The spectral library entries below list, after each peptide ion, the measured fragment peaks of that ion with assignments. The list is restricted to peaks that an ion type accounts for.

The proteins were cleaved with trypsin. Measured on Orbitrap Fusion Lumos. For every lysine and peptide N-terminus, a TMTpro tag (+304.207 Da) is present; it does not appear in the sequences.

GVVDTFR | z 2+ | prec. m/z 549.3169
120.081 (0.173) = imm. F
175.119 (0.334) = y1
305.161 (0.084) = y2-NH3
305.213 (0.063) = intact tag
322.187 (0.087) = y2
362.236 (0.079) = b1
406.209 (0.052) = y3-NH3
423.235 (1.000) = y3
433.310 (0.040) = a2
461.305 (0.199) = b2
560.374 (0.139) = b3
637.330 (0.045) = y5
675.400 (0.513) = b4
736.397 (0.018) = y6
758.440 (0.057) = b5-H2O
776.448 (0.154) = b5
How sure: almost certain